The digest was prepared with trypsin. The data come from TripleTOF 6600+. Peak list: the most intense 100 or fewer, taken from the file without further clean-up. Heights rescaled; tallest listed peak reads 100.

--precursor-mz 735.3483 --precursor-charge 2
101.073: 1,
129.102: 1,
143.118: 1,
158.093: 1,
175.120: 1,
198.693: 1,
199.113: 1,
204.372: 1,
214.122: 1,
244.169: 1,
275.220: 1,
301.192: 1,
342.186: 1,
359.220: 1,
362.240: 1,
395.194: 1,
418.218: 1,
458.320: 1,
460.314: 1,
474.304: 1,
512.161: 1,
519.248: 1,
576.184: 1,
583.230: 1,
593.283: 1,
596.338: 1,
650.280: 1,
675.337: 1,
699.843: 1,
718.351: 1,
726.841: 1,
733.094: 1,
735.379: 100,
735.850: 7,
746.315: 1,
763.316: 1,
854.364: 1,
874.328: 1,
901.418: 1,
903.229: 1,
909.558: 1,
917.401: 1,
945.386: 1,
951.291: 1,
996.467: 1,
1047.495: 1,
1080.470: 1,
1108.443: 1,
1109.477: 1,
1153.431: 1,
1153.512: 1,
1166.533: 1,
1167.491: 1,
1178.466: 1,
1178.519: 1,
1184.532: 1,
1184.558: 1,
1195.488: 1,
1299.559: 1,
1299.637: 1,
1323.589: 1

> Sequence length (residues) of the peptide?
Length: 12 residues.

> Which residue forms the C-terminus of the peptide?
It is lysine (K).

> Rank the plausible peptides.
AVDHC(cam)YQAYSKK
Estimated confidence: 99%

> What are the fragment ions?
| m/z | ion |
|---|---|
| 129.102 | y1-H2O |
| 143.118 | a2 |
| 362.240 | y3 |
| 576.184 | internal-DHC(cam)Y |
| 583.230 | b5 |
| 596.338 | y5 |
| 726.841 | precursor-NH3++ |
| 945.386 | b8 |
| 1047.495 | y8 |
| 1108.443 | b9 |
| 1166.533 | y9-H2O |
| 1167.491 | a10 |
| 1178.466 | b10-NH3 |
| 1184.558 | y9 |
| 1195.488 | b10 |
| 1299.559 | y10 |
| 1323.589 | b11 |

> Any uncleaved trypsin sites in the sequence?
The sequence shows 1: after K11.

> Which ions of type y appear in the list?
y3, y5, y8, y9 and y10.

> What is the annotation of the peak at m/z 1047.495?
The peak at m/z 1047.495 belongs to y8, i.e. the last 8 residues (CYQAYSKK), charge 1+.

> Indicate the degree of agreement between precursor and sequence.
From the calculated m/z, 735.3457, an error of +3.5 ppm follows.